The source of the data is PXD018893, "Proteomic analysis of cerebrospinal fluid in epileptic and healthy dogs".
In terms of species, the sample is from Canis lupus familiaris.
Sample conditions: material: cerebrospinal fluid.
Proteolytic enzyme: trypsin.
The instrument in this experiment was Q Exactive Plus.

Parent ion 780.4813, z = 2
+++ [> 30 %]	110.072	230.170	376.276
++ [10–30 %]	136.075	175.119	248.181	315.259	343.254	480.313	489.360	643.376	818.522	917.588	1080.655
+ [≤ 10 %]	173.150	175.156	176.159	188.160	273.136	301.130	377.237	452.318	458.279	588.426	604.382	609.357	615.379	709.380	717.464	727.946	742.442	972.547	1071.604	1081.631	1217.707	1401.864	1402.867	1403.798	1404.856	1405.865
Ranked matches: {"[TMT6plex]-LHYVTEVIK[TMT6plex]": "99%"}
Mods: a TMT 6/10/11-plex tag on the N-terminus and a TMT 6/10/11-plex tag on K9
Elemental formula: C68[13C]8H124N14[15N]2O18
Explained intensity: 76%
Backbone bonds with an ion: 8 of 8
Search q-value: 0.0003
Order not shown by the fragments: none
Peak identities:
m/z 110.07: imm H
m/z 136.08: imm Y
m/z 230.17: intact tag
m/z 273.14: HY-CO internal
m/z 301.13: HY internal
m/z 315.26: a1+
m/z 343.25: b1+
m/z 376.28: y1+
m/z 452.32: a2+
m/z 480.31: b2+
m/z 489.36: y2+
m/z 588.43: y3+
m/z 609.36: y8++
m/z 615.38: a3+
m/z 643.38: b3+
m/z 717.46: y4+
m/z 742.44: b4+
m/z 818.52: y5+
m/z 917.59: y6+
m/z 1071.60: b7+
m/z 1080.66: y7+
m/z 1217.71: y8+